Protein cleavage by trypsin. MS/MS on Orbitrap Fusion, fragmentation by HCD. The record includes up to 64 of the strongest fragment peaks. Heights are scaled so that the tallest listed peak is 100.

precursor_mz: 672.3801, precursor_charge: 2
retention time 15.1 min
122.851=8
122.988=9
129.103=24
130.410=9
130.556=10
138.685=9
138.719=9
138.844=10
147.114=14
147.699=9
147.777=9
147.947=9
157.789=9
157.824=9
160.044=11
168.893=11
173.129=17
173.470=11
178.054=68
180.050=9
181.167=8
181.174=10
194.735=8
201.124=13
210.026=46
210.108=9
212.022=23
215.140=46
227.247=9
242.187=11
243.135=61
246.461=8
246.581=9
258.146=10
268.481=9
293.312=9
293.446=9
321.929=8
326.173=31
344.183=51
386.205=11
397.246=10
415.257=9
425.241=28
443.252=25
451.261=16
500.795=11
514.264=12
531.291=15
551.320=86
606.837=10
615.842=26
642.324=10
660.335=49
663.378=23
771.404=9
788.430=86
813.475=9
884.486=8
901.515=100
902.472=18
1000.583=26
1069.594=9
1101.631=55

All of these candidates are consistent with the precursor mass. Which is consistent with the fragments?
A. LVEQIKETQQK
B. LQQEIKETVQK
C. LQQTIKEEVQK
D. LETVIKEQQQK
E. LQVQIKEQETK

D, that is, LETVIKEQQQK. Matched fragment ions of the b and y series: 3 for A, 3 for B, 3 for C, 16 for D and 2 for E.

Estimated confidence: 99%
Fragment annotation: 147.114 [y1 +K], 531.291 [y4 +QQQ], 660.335 [y5 +E], 788.430 [y6 +K], 901.515 [y7 +I], 451.261 [y7++], 1000.583 [y8 +V], 500.795 [y8++], 1101.631 [y9 +T], 551.320 [y9++], 615.842 [y10++ +E], 243.135 [b2 +LE], 344.183 [b3 +T], 443.252 [b4 +V], 813.475 [b7 +IKE], 1069.594 [b9 +QQ], 129.103 [y1-H2O], 258.146 [y2-NH3], 386.205 [y3-NH3], 514.264 [y4-NH3], 642.324 [y5-H2O], 771.404 [y6-NH3], 884.486 [y7-NH3], 606.837 [y10-H2O++], 326.173 [b3-H2O], 425.241 [b4-H2O], 215.140 [a2], 415.257 [a4], 663.378 [prec-H2O++], 173.129 [int(TV-CO)], 201.124 [int(TV)], 242.187 [int(IK)]